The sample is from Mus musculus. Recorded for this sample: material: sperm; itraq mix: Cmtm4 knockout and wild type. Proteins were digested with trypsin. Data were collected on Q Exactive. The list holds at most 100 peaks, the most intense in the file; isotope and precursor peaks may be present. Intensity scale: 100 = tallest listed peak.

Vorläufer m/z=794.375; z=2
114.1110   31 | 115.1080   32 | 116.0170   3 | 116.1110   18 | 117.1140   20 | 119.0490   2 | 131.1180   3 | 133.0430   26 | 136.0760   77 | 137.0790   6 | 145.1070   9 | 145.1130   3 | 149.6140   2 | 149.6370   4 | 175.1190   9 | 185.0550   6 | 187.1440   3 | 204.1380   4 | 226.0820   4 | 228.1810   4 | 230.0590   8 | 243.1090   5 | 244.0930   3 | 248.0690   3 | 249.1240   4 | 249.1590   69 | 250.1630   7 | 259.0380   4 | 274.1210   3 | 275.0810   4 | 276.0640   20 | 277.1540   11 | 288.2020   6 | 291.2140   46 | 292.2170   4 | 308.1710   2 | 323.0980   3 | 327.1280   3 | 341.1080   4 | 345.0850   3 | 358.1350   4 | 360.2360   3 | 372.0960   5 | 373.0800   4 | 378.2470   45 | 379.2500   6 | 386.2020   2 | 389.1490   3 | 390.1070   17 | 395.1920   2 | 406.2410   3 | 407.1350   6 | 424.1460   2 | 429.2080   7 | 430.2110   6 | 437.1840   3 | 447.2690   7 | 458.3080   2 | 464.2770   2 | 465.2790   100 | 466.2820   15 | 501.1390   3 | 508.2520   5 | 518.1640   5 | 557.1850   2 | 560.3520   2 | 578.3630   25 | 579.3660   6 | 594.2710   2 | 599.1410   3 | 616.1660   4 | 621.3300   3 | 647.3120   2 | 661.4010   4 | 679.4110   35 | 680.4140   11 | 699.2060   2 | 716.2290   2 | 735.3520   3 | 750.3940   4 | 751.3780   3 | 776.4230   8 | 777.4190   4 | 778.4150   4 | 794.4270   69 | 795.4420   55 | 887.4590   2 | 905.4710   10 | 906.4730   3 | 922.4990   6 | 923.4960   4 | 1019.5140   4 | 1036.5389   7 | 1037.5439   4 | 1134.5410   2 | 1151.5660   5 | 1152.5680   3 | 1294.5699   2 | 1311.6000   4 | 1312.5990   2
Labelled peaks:
  114.1110 reporter
  115.1080 reporter
  116.1110 reporter
  117.1140 reporter
  133.0430 Imm-C(cam)
  136.0760 Imm-Y
  137.0790 Imm-Y isotope
  243.1090 internal NQ
  244.0930 internal QD
  248.0690 internal C[Carbamidomethyl]D-CO
  249.1590 a2+
  250.1630 a2+ isotope
  274.1210 internal IC[Carbamidomethyl]
  276.0640 internal C[Carbamidomethyl]D
  277.1540 b2+
  291.2140 y1+
  292.2170 y1+ isotope
  358.1350 internal DNQ
  360.2360 y2-H2O+
  378.2470 y2+
  379.2500 y2+ isotope
  389.1490 internal IC[Carbamidomethyl]D
  390.1070 internal C[Carbamidomethyl]DN
  437.1840 b3+
  447.2690 y3-H2O+
  465.2790 y3+
  466.2820 y3+ isotope
  518.1640 internal C[Carbamidomethyl]DNQ
  560.3520 y4-H2O+
  578.3630 y4+
  579.3660 y4+ isotope
  661.4010 y5-H2O+
  679.4110 y5+
  680.4140 y5+ isotope
  776.4230 y6-H2O+
  905.4710 y7-NH3+
  906.4730 y7-NH3+ isotope
  922.4990 y7+
  923.4960 y7+ isotope
  1019.5140 y8-NH3+
  1036.5389 y8+
  1037.5439 y8+ isotope
  1134.5410 y9-NH3+
  1151.5660 y9+
  1152.5680 y9+ isotope
  1294.5699 y10-NH3+
  1311.6000 y10+
  1312.5990 y10+ isotope
Possible identities:
1. YIC[Carbamidomethyl]DNQDTISSK[iTRAQ4plex] (confidence 99%)
PTMs: carbamidomethylation on C3 and an iTRAQ 4-plex tag on K12 | Formula: C63[13C]3H106N17[15N]O25S | Calculated monoisotopic mass: 1586.7368 Da | Intensity explained: 70% | Bonds covered: 9 of 11 | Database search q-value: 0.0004 | Stretches of unproven order: Y1-I2, Q6-D7